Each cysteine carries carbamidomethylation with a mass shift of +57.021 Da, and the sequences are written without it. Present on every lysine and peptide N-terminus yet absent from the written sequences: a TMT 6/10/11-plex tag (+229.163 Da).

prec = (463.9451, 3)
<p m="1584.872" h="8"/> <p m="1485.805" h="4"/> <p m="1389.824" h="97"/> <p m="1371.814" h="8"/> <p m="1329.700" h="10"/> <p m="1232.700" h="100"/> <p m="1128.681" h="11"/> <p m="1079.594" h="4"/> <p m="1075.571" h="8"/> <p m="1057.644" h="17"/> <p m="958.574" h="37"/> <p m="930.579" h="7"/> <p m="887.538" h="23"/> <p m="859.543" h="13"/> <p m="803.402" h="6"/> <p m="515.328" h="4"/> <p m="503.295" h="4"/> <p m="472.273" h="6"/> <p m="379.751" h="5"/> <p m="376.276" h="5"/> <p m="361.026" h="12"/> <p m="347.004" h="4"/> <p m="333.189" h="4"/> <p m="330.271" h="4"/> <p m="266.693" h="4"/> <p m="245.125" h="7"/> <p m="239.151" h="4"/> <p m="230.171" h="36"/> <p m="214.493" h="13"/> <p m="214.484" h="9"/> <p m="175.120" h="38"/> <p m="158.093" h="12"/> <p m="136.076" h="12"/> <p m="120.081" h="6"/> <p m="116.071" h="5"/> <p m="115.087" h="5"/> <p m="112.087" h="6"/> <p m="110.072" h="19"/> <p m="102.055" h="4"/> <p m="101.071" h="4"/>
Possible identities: {"KGNEAVASR": "99%"}
Monoisotopic mass: 1388.8142 Da
Mass error: -0.5 ppm
Bonds covered: 7 of 8
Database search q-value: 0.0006
From protein: Golgi membrane protein 1 (GOLM1, Q8NBJ4)
Residues: 180-188
Protein's organism: Homo sapiens
Observed mass: 1388.813 Da
Order not shown by the fragments: G2-N3
Ion assignments:
<p m="1584.872" h="8"/> [unassigned] <p m="1485.805" h="4"/> [unassigned] <p m="1389.824" h="97"/> [precursor] <p m="1371.814" h="8"/> [unassigned] <p m="1329.700" h="10"/> [unassigned] <p m="1232.700" h="100"/> [unassigned] <p m="1128.681" h="11"/> [b7] <p m="1079.594" h="4"/> [unassigned] <p m="1075.571" h="8"/> [unassigned] <p m="1057.644" h="17"/> [b6] <p m="958.574" h="37"/> [b5] <p m="930.579" h="7"/> [a5] <p m="887.538" h="23"/> [b4] <p m="859.543" h="13"/> [a4] <p m="803.402" h="6"/> [y8] <p m="515.328" h="4"/> [unassigned] <p m="503.295" h="4"/> [y5] <p m="472.273" h="6"/> [unassigned] <p m="379.751" h="5"/> [b3++] <p m="376.276" h="5"/> [unassigned] <p m="361.026" h="12"/> [unassigned] <p m="347.004" h="4"/> [unassigned] <p m="333.189" h="4"/> [y3] <p m="330.271" h="4"/> [unassigned] <p m="266.693" h="4"/> [unassigned] <p m="245.125" h="7"/> [y2-NH3] <p m="239.151" h="4"/> [unassigned] <p m="230.171" h="36"/> [cleaved tag] <p m="214.493" h="13"/> [unassigned] <p m="214.484" h="9"/> [unassigned] <p m="175.120" h="38"/> [y1] <p m="158.093" h="12"/> [y1-NH3] <p m="136.076" h="12"/> [unassigned] <p m="120.081" h="6"/> [unassigned] <p m="116.071" h="5"/> [unassigned] <p m="115.087" h="5"/> [unassigned] <p m="112.087" h="6"/> [imm. R-NH3] <p m="110.072" h="19"/> [unassigned] <p m="102.055" h="4"/> [imm. E] <p m="101.071" h="4"/> [unassigned]

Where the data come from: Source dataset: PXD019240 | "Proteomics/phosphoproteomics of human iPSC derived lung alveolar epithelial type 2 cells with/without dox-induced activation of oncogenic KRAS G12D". The origin of the sample is Homo sapiens. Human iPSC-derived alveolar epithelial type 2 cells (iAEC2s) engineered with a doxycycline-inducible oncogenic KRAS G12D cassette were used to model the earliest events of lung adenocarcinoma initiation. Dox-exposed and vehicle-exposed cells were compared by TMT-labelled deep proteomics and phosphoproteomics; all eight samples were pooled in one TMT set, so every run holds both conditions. Enzyme: trypsin. Note that the instrument was Q Exactive HF-X. Peaks come from MaxQuant's processed lists, in which most multiply charged fragments are given as 1+.